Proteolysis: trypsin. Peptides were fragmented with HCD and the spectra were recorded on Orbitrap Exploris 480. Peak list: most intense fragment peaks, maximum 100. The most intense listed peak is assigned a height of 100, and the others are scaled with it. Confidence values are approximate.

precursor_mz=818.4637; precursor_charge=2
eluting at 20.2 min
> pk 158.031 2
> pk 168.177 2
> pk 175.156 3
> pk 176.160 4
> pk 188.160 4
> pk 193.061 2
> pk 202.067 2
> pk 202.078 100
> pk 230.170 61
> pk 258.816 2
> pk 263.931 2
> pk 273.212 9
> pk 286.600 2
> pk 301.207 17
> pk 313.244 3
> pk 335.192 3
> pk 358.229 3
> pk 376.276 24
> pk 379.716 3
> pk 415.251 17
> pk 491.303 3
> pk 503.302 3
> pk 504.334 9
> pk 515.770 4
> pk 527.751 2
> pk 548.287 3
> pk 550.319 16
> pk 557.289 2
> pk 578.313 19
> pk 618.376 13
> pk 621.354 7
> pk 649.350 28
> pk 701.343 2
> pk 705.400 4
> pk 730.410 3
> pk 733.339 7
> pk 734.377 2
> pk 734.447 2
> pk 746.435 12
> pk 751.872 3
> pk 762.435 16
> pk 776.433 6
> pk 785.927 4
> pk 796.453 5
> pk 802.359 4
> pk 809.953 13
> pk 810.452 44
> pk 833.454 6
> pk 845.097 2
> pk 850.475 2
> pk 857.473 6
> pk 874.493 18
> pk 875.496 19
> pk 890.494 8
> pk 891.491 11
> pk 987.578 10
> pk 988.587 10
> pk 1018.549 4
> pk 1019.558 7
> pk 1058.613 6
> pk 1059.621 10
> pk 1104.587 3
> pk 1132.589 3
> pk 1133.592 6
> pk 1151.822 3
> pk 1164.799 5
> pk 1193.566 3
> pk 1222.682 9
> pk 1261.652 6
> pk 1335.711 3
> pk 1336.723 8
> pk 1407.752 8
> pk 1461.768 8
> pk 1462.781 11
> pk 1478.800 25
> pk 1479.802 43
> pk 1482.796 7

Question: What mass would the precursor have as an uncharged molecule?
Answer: 1634.913 Da, i.e. (m/z − 1.00728) × 2.

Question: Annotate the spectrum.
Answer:
376.276	y1 +K[TMT6plex]
504.334	y2 +Q
618.376	y3 +N
746.435	y4 +Q
874.493	y5 +Q
987.578	y6 +I
1058.613	y7 +A
1335.711	y9 +NY
301.207	b1 +[TMT6plex]-A
415.251	b2 +N
578.313	b3 +Y
649.350	b4 +A
762.435	b5 +I
890.494	b6 +Q
1018.549	b7 +Q
1132.589	b8 +N
857.473	y5-NH3
273.212	a1
550.319	a3
621.354	a4
809.953	prec-NH3++
230.170	whole tag
875.496	y5 isotope
988.587	y6 isotope

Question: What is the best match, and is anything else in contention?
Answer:
#1 [TMT6plex]-ANYAIQQNQK[TMT6plex] - very high, 99%

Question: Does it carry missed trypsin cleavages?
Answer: It has none.

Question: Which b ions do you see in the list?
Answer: b1, b2, b3, b4, b5, b6, b7 and b8.